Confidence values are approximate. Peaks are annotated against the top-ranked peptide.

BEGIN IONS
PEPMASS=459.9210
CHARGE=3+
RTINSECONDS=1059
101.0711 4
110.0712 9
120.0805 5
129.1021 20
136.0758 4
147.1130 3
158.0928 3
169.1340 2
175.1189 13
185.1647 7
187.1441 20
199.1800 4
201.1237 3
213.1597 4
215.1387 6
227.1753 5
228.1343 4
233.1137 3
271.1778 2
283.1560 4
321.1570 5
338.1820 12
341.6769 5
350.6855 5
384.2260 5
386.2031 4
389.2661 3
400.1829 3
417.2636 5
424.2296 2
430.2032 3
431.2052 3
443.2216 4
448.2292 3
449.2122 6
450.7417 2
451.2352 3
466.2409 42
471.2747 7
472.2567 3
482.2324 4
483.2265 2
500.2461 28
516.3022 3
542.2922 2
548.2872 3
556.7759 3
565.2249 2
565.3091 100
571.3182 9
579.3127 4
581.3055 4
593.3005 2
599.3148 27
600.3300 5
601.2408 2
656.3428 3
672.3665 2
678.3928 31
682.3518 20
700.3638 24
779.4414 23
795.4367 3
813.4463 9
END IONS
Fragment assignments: {"y1": 175.1189, "y2": 338.1820, "y3": 466.2409, "y4": 565.3091, "y4 2+": 283.1560, "y5": 678.3928, "y6": 779.4414, "b3": 271.1778, "b4": 386.2031, "b5": 443.2216, "b6": 500.2461, "b7": 599.3148, "b8": 700.3638, "b8 2+": 350.6855, "b9": 813.4463, "y1-NH3": 158.0928, "y2-NH3": 321.1570, "y3-H2O": 448.2292, "y3-NH3": 449.2122, "y4-NH3": 548.2872, "b6-H2O": 482.2324, "b7-H2O": 581.3055, "b8-H2O": 682.3518, "b8-H2O 2+": 341.6769, "b9-H2O": 795.4367, "a7": 571.3182, "a8": 672.3665, "internal IV-CO": 185.1647, "internal TI-CO": 187.1441, "internal VT": 201.1237, "internal IV": 213.1597, "internal TI": 215.1387, "internal VQ": 228.1343, "immonium Q": 101.0711, "immonium Y": 136.0758}
Peptide: KAADGGVTIVQYR
Assignment confidence: confident, 99%
Modifications: none | Calculated mass: 1376.7412 Da | Error: -0.0 ppm | Protein match: Thiamine-phosphate synthase (thiE, B2UP54) | Protein positions: 28-40 | Organism: Akkermansia muciniphila | Residues whose order the peaks leave open: K1-A3

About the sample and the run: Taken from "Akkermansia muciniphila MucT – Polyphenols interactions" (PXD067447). Sample: Akkermansia muciniphila ATCC BAA-835. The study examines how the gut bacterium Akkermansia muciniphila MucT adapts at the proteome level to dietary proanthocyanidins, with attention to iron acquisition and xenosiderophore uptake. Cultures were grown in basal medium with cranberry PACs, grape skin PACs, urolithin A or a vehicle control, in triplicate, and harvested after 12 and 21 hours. Sample details: strain: MucT (ATCC BAA-835); material: cells; medium: basal medium; treatment: vehicle control; time: 21 h. The digesting enzyme was trypsin. Precursors were fragmented using HCD; instrument: Orbitrap Exploris 480.